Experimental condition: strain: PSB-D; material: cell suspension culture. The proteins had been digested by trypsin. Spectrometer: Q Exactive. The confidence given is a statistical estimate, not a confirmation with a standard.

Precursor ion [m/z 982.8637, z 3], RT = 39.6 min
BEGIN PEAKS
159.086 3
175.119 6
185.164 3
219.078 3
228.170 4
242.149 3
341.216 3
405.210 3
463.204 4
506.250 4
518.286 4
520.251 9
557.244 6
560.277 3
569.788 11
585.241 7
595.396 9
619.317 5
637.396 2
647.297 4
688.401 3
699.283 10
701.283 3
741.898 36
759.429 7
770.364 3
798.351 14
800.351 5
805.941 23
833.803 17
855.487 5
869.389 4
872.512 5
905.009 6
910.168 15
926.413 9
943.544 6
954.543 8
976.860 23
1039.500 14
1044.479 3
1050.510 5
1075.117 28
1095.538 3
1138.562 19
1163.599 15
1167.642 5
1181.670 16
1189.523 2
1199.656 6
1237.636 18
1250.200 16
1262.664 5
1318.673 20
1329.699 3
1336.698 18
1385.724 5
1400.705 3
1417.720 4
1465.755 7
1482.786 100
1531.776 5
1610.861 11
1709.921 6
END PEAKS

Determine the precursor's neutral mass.
The neutral mass is 2945.569 Da, from (m/z − 1.00728) × 3.

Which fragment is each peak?
y1 +R at 175.119, y3 +TE at 405.210, y4 +I at 518.286, y6 +GI at 688.401, y7 +A at 759.429, y8 +L at 872.512, y9 +A at 943.544, y11 +QQ at 1199.656, y13 +GE at 1385.724, y14 +P at 1482.786, y14++ at 741.898, y15 +K at 1610.861, y15++ at 805.941, y16 +V at 1709.921, y16++ at 855.487, y17++ +V at 905.009, y18++ +V at 954.543, y21++ +GAL at 1075.117, y23++ +NV at 1181.670, y24++ +H at 1250.200, y26+++ +TQ at 910.168, b2 +SM at 219.078, b5 +TQH at 585.241, b6 +N at 699.283, b7 +V at 798.351, b9 +GA at 926.413, b10 +L at 1039.500, b10++ at 520.251, b11 +V at 1138.562, b11++ at 569.788, b12 +V at 1237.636, b12++ at 619.317, b13 +V at 1336.698, y14-NH3 at 1465.755, b13-H2O at 1318.673, b25-H2O++ at 1262.664, a5 at 557.244, p-H2O+++ at 976.860, internal VK at 228.170, internal GAL at 242.149, internal VGAL at 341.216

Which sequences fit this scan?
SMTQHNVGALVVVKPGEQQALAGIITER [99%]